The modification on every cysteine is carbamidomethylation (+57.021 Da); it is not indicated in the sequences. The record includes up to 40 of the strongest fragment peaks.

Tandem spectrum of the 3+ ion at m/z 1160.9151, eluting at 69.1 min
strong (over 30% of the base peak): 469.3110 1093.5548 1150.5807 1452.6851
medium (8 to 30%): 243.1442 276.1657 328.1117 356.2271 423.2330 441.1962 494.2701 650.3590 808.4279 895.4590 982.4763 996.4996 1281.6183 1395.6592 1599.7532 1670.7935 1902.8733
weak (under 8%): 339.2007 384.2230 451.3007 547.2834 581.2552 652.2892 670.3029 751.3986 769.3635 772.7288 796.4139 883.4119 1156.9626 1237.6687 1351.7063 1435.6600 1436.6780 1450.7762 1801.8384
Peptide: INKIPDDLGTAVNVQTMAFGNMGPTSGTGVAFTR
Conf.: 99%
Could also be: n/a
Molecular formula: C150H242N42O49S2 | Theoretical neutral mass: 3479.7177 Da | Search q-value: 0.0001
Peaks accounted for:
y12: 1150.5807
y15: 1452.6851
y11: 1093.5548
b4: 469.3110
y16: 1599.7532
y13: 1281.6183
y4: 494.2701
y8: 808.4279
y17: 1670.7935
y9: 895.4590
b3: 356.2271
y14: 1395.6592
y3: 423.2330
y6: 650.3590
int PDD: 328.1117
int NK: 243.1442
y2: 276.1657
y10: 996.4996
y19: 1902.8733
int IPDD: 441.1962
y7: 751.3986
y18: 1801.8384
y11++: 547.2834
y15-NH3: 1435.6600
b4-H2O: 451.3007
b12: 1237.6687
b3-NH3: 339.2007
b13: 1351.7063
b14: 1450.7762
int AVNV: 384.2230
b7: 796.4139

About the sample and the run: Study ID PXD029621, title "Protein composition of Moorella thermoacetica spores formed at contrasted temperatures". Sampled organism(s): Moorella thermoacetica ATCC 39073. Sample conditions: strain: ATCC 39073; material: spores; treatment: sporulation at 55 °C; medium: meat liver agar; extract: total spore protein extract. Digestion: trypsin. The mass spectrometer used was Exactive Plus, with HCD as the fragmentation method.